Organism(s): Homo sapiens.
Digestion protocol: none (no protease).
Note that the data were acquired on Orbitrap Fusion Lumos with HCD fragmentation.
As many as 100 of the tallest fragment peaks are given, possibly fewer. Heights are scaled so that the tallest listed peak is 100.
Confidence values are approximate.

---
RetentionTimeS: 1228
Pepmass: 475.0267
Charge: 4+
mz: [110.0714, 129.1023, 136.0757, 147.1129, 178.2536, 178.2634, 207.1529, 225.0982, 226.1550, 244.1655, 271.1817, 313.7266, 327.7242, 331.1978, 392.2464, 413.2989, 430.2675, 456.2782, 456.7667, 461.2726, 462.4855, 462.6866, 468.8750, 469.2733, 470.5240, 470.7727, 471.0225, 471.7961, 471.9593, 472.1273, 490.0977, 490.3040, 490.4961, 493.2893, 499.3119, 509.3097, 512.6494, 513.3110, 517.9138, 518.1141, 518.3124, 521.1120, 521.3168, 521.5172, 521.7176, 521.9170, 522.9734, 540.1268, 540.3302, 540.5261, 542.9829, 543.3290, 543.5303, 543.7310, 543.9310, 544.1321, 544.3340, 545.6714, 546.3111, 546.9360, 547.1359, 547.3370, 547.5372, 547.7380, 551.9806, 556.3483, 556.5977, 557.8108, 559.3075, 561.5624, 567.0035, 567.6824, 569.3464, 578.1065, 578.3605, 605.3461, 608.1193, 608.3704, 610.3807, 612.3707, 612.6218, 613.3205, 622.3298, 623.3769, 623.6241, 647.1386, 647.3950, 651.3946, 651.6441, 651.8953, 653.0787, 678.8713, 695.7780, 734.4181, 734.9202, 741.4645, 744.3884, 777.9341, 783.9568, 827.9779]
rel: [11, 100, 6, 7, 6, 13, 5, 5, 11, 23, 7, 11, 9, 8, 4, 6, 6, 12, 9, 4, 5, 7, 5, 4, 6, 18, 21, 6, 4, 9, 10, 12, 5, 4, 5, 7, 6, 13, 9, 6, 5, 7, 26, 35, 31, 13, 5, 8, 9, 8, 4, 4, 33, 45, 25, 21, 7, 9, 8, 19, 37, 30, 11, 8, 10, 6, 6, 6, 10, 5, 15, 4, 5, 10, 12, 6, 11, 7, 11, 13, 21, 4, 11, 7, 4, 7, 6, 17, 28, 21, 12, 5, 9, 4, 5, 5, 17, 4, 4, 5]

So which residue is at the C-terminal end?
Lysine, symbol K.

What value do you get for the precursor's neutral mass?
1896.078 Da; that is (m/z − 1.00728) times 4.

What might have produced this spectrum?
RKKQIEELKGQEVSPK
Estimated confidence: 0.99

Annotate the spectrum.
147.11: y(1) +K
244.17: y(2) +P
331.20: y(3) +S
430.27: y(4) +V
559.31: y(5) +E
744.39: y(7) +GQ
493.29: y(9)^2 +LK
557.81: y(10)^2 +E
622.33: y(11)^2 +E
678.87: y(12)^2 +I
413.30: b(3) +RKK
207.15: b(3)^2
271.18: b(4)^2 +Q
327.72: b(5)^2 +I
392.25: b(6)^2 +E
456.77: b(7)^2 +E
513.31: b(8)^2 +L
734.42: b(12)^2
783.96: b(13)^2 +V
522.97: b(13)^3
551.98: b(14)^3 +S
129.10: y(1)-18
226.16: y(2)-18
613.32: y(11)-18^2
470.52: parent-18^4
470.77: parent-17^4
471.02: parent-17^4 iso1
734.92: b(12)^2 iso1

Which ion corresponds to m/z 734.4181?
At m/z 734.4181 the ion is b(12)^2, which denotes the first 12 residues (RKKQIEELKGQE), charge 2+.